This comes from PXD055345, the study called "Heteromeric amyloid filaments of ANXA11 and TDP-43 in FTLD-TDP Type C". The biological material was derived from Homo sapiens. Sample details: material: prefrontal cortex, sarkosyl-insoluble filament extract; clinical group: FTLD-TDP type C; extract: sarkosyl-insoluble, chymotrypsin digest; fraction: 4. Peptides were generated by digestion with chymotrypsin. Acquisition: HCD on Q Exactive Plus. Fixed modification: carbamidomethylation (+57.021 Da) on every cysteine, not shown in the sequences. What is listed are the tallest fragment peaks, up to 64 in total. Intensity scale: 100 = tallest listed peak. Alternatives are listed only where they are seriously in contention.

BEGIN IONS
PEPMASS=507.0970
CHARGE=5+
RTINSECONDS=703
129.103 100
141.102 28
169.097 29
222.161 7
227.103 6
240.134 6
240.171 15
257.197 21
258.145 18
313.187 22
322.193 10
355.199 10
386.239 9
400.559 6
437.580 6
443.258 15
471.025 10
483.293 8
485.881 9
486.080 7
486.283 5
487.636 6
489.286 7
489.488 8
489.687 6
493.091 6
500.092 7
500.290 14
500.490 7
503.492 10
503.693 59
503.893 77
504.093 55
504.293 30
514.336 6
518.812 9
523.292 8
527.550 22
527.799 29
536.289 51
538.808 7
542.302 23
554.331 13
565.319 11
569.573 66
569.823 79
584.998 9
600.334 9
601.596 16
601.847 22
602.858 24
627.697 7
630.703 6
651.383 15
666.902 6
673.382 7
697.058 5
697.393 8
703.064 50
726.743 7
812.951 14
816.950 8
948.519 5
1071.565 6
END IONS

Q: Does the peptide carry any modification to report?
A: No, there is none to report.

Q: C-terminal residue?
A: That is alanine (A).

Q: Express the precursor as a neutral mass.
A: The expression (m/z − 1.00728) × 5 evaluates to 2530.449 Da.

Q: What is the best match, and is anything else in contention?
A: KKPAPEKKPAEKKPTTEEKKPAA (prob. 0.99)

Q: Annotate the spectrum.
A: [(258.145, "y3+ +PAA"), (386.239, "y4+ +K"), (514.336, "y5+ +K"), (322.193, "y6++ +E"), (1071.565, "y10+"), (536.289, "y10++"), (600.334, "y11++ +K"), (400.559, "y11+++"), (443.258, "y12+++ +K"), (812.951, "y15++ +PAE"), (542.302, "y15+++"), (584.998, "y16+++ +K"), (627.697, "y17+++ +K"), (703.064, "y19+++ +PE"), (726.743, "y20+++ +A"), (257.197, "b2+ +KK"), (129.103, "b2++"), (651.383, "b6+"), (602.858, "b11++"), (666.902, "b12++ +K"), (487.636, "b13+++ +K"), (673.382, "b18+++"), (240.134, "y3-H2O+"), (313.187, "y6-H2O++"), (240.171, "b2-NH3+"), (503.492, "p-H2O^5"), (503.693, "p-NH3^5"), (141.102, "int(PA-CO)"), (169.097, "int(PA)"), (227.103, "int(PE)"), (355.199, "int(PEK)"), (483.293, "int(PEKK)"), (523.292, "int(PAPEK)"), (554.331, "int(PAEKK)"), (503.893, "p-NH3^5 13C"), (504.093, "p-NH3^5 13C2"), (504.293, "p-NH3^5 13C3")]